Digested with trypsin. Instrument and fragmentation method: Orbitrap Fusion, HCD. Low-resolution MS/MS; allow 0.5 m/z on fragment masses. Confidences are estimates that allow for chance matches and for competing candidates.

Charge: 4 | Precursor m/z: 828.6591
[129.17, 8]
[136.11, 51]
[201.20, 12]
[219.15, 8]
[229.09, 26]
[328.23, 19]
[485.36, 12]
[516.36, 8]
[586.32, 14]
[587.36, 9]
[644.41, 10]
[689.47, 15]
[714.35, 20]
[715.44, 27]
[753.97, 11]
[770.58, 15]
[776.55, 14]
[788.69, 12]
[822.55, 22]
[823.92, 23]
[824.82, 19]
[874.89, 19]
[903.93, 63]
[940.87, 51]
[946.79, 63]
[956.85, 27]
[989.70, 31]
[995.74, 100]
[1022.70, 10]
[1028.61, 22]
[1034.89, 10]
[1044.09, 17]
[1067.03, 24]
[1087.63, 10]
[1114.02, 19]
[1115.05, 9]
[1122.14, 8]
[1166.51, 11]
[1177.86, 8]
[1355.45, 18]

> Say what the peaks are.
| m/z | ion |
|---|---|
| 516.36 | y4 |
| 644.41 | y5 +Q |
| 715.44 | y6 +A |
| 1166.51 | y20++ |
| 874.89 | y22+++ +YQ |
| 1355.45 | y23++ +S |
| 946.79 | y24+++ +Q |
| 995.74 | y25+++ +F |
| 1067.03 | y27+++ +DV |
| 229.09 | b2 +LD |
| 328.23 | b3 +V |
| 753.97 | b13++ |
| 1114.02 | b19++ |
| 129.17 | y1-H2O |
| 989.70 | y25-H2O+++ |
| 586.32 | b5-NH3 |
| 201.20 | a2 |
| 689.47 | b12++ or y11++ |
| 903.93 | y15++ or y23+++ |
| 940.87 | y24-H2O+++ or y24-NH3+++ |
| 136.11 | immonium Y |

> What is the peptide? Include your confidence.
1. LDVFQSYQSATHEQTKAYEEQLAQLQQK: 0.99

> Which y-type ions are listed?
y4, y5, y6, y20, y22, y23, y24, y25 and y27.